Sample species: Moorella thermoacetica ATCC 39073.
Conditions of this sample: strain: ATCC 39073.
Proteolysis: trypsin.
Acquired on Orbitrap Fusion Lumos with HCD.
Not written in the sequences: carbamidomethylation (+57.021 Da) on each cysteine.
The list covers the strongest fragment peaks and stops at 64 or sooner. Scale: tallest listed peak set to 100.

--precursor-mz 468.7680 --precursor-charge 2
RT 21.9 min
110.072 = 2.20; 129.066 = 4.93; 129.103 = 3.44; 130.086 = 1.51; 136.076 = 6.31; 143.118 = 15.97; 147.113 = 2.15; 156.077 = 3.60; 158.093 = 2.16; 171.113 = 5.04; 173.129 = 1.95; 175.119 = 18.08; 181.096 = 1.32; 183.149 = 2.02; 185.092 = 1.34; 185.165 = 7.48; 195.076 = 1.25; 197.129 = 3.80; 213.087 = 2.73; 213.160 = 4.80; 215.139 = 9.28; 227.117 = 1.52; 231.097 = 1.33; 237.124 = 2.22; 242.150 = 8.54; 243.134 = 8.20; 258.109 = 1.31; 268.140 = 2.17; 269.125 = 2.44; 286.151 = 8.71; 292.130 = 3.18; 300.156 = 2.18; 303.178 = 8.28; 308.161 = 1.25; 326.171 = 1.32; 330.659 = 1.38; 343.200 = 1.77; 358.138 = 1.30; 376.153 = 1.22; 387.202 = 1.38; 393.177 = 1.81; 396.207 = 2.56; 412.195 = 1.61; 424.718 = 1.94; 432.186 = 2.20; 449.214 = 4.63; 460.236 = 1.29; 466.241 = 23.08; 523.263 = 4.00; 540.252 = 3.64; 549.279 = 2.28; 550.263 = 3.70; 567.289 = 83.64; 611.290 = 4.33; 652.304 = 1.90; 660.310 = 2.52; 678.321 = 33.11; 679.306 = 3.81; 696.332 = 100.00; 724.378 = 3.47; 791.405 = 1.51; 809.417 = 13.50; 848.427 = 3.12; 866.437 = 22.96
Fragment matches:
m/z 110.072: Imm-H
m/z 156.077: y1
m/z 185.165: a2
m/z 213.160: b2
m/z 227.117: y2
m/z 412.195: y5
m/z 540.252: y7
m/z 611.290: y8
m/z 724.378: y9
Suggested sequence: VIIAGAGGAAH
Probability correct: 0.80
Lower-ranked matches: other, 0.20
Neutral mass: 935.521 Da